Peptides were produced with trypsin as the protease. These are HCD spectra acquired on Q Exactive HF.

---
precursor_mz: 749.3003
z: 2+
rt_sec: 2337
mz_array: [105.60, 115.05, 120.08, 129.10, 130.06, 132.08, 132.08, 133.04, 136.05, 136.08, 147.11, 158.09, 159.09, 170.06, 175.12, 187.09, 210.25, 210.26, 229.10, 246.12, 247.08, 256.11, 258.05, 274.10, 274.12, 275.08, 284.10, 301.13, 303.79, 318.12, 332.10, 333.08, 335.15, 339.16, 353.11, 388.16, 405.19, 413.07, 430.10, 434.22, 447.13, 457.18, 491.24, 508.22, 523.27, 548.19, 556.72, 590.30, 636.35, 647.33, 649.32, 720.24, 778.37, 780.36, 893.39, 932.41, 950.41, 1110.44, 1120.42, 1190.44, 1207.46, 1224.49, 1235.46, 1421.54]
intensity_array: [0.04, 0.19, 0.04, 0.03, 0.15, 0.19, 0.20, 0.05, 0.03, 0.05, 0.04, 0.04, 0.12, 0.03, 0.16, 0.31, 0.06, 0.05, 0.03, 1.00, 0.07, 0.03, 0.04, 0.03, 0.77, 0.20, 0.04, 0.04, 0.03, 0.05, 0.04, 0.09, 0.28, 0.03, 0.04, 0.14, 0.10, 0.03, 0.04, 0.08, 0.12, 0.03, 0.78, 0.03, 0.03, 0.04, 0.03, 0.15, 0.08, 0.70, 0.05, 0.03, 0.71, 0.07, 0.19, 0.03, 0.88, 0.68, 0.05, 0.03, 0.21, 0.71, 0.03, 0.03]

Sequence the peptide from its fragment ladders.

For precursor m/z 749.3003 and charge 2+: neutral mass 1496.586 Da.

y series, C-terminal end first, starting from the mass of water plus a proton (19.018):
y1 175.12: +156.10 = R
y2 335.15: +160.03 = C(+57.02)
y3 434.22: +99.07 = V
y4 491.24: +57.02 = G
y5 590.30: +99.06 = V
y6 647.33: +57.03 = G
y7 778.37: +131.04 = M
y8 893.39: +115.02 = D
y9 950.41: +57.02 = G
y10 1110.44: +160.03 = C(+57.02)
y11 1224.49: +114.05 = N
From the end of the y ladder to the whole peptide (MH+): 273.10 = maybe C(+57.02) + L/I, or S + W; order not shown

Series: b; read from: N-terminus; start: a proton (1.007):
b2 274.12: +273.11 = maybe C(+57.02) + L/I, or S + W; order not shown
b3 388.16: +114.04 = N
b4 548.19: +160.03 = C(+57.02)
b6 720.24: +172.05 = maybe D + G; order not shown

Combined: <273.11>NC(cam)GDMGVGVC(cam)R. These steps give only the mass of each gap.

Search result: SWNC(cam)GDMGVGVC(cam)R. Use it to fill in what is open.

SW weighs 273.111, for the gap of 273.11.
The peptide's calculated mass is 1496.596 Da.

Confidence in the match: 99%
Labelled peaks: 133.04 imm C(cam); 158.09 y1-17; 159.09 imm W; 175.12 y1; 246.12 a2; 247.08 internal NC(cam)-28; 256.11 b2-18; 274.12 b2; 275.08 internal NC(cam); 301.13 internal WN; 318.12 y2-17; 332.10 internal NC(cam)G; 333.08 internal C(cam)GD; 335.15 y2; 388.16 b3; 434.22 y3; 447.13 internal NC(cam)GD; 491.24 y4; 548.19 b4; 590.30 y5; 647.33 y6; 720.24 b6; 778.37 y7; 893.39 y8; 932.41 y9-18; 950.41 y9; 1110.44 y10; 1207.46 y11-17; 1224.49 y11